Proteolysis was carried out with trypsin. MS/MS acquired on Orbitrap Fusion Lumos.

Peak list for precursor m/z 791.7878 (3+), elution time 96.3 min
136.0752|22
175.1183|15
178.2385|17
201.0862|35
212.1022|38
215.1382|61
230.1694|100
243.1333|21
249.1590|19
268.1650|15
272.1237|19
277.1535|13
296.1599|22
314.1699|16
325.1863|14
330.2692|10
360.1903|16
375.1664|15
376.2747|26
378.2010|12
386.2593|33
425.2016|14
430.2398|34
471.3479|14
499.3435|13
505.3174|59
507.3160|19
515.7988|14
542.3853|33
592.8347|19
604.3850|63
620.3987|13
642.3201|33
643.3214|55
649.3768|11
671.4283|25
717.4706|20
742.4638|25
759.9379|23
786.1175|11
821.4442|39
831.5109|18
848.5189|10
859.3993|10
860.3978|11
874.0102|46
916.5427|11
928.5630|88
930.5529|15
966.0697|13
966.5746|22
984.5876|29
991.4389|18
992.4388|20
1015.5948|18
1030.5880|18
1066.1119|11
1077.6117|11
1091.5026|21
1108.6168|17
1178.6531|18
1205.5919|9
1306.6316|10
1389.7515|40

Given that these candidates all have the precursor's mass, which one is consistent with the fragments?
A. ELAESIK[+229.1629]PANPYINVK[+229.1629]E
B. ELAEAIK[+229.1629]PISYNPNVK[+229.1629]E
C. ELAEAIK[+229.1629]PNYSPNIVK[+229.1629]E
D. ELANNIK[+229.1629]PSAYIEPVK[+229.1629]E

Candidate C. The b and y ion matches total 9 for A, 11 for B, 16 for C and 7 for D.

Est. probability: 0.99
Ion assignments:
230.1694 cleaved tag
928.5630 y6
604.3850 y3
215.1382 a2
505.3174 y2
874.0102 y11²⁺
1389.7515 y10
212.1022 internal-PN
201.0862 internal-AE
542.3853 internal-AIK[+229.1629]
984.5876 b7
671.4283 internal-EAIK[+229.1629]
296.1599 b3-H2O
966.5746 b7-H2O
136.0752 immonium Y
243.1333 b2
717.4706 y4
272.1237 internal-AEA
1030.5880 y14²⁺
1015.5948 y7
831.5109 y5
1178.6531 y8
314.1699 b3
930.5529 y12²⁺
375.1664 internal-PNY
471.3479 internal-IK[+229.1629]
325.1863 internal-PNI
425.2016 b4-H2O
966.0697 y13²⁺
1066.1119 y15²⁺